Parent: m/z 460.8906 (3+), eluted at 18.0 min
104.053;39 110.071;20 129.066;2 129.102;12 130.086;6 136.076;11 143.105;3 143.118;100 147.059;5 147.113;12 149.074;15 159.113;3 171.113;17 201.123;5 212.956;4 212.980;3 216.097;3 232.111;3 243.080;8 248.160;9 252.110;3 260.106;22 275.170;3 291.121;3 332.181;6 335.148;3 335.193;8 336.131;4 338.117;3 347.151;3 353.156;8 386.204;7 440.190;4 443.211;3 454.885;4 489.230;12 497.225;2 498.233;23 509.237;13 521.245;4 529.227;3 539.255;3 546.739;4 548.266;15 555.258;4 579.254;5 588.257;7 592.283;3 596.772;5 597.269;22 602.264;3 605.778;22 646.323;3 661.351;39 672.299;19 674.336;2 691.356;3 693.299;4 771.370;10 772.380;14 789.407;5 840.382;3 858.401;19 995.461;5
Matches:
1. GLTNHSVYC(+71.04)STK | firm, 99%
Modified residues: propionamide on C9 | Molecular formula: C58H93N17O20S | Calculated monoisotopic mass: 1379.6503 Da | Error: -0.3 ppm | Bond coverage: 10 of 11 | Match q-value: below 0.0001 | Protein match: L-xylulose reductase (DCXR, Q1JP75) | Residues: 142-153 | Neutral mass: 1379.650 Da | Order not fixed by the main ion series: G1-L2
Explained peaks: 147.113: y1 | 248.160: y2 | 335.193: y3 | 509.237: y4 | 672.299: y5 | 771.370: y6 | 858.401: y7 | 995.461: y8 | 498.233: y8++ | 555.258: y9++ | 605.778: y10++ | 171.113: b2 | 386.204: b4 | 129.102: y1-H2O | 130.086: y1-NH3 | 840.382: y7-H2O | 489.230: y8-H2O++ | 546.739: y9-NH3++ | 596.772: y10-H2O++ | 597.269: y10-NH3++ | 592.283: b6-H2O | 691.356: b7-H2O | 143.118: a2 | 454.885: prec-H2O+++ | 216.097: TN internal | 252.110: NH internal | 335.148: TNH-H2O internal | 338.117: YC(+71.04) internal | 353.156: TNH internal | 440.190: TNHS internal | 110.071: imm H | 136.076: imm Y
Likely co-fragmented peptide: MQLSGEGAK (2+, m/z 460.73): 260.106: b2 | 275.170: y3 | 548.266: y6 | 661.351: y7 | 789.407: y8

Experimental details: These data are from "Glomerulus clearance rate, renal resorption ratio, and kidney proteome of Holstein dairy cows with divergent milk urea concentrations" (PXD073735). Sample species: Bos taurus. Sample conditions: strain: German Holstein; material: kidney cortex and medulla; medium: total mixed ration, 15% crude protein. Digestion was done with trypsin. Instrument used: Q Exactive HF.